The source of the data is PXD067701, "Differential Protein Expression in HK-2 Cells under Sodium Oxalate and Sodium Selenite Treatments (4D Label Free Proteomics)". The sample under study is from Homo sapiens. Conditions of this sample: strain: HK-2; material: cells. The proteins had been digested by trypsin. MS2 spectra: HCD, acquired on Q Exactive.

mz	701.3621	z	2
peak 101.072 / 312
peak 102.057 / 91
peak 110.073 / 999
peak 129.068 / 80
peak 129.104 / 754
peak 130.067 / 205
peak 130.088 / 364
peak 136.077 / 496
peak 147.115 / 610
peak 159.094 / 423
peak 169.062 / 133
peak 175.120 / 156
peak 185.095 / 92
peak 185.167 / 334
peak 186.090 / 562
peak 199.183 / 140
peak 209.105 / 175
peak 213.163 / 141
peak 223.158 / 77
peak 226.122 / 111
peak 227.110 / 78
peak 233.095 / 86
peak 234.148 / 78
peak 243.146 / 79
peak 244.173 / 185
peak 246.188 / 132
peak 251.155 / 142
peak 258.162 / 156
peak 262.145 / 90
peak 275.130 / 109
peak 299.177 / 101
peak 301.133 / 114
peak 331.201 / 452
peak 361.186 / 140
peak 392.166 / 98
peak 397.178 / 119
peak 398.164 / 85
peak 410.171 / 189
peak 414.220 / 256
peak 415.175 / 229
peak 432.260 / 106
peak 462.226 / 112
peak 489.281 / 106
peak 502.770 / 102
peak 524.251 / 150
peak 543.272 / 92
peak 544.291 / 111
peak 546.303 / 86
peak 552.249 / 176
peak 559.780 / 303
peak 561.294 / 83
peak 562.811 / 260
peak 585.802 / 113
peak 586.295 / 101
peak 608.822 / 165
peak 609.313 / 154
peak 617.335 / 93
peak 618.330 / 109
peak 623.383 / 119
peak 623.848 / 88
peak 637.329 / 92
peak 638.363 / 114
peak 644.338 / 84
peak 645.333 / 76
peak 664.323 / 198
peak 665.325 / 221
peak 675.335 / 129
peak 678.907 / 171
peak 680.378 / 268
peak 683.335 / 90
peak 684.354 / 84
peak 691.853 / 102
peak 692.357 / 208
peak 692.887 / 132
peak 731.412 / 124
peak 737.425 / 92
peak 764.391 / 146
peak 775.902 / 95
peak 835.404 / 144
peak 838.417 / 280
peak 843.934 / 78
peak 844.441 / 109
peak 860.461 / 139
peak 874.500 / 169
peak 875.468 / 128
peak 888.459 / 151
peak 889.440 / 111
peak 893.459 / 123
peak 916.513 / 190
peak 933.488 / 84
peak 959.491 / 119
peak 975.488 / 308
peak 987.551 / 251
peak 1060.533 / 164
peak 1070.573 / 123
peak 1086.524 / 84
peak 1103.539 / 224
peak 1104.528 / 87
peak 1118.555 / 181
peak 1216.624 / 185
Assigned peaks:
* 186.090 = b2
* 101.072 = imm. Q
* 975.488 = y8
* 1103.539 = y9
* 692.357 = precursor-H2O++
* 664.323 = y11-NH3++
* 1216.624 = y10
* 608.822 = y10++
* 175.120 = y1
* 524.251 = b5-H2O
* 361.186 = y3
* 860.461 = y7
* 169.062 = b2-NH3
* 731.412 = y6
* 618.330 = y5
* 489.281 = y4
* 299.177 = b3
* 543.272 = y9-H2O++
* 102.057 = imm. E
* 1086.524 = y9-NH3
Peptide matches:
- GQLQDELEKGER, probability 0.99
Mods: none
Monoisotopic mass: 1400.6896 Da
Mass error: +14.3 ppm
Share of listed intensity explained: 20%
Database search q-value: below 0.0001
From protein: ELKS/Rab6-interacting/CAST family member 1 (ERC1, Q8IUD2)
Protein's organism: Homo sapiens
Precursor neutral mass: 1400.710 Da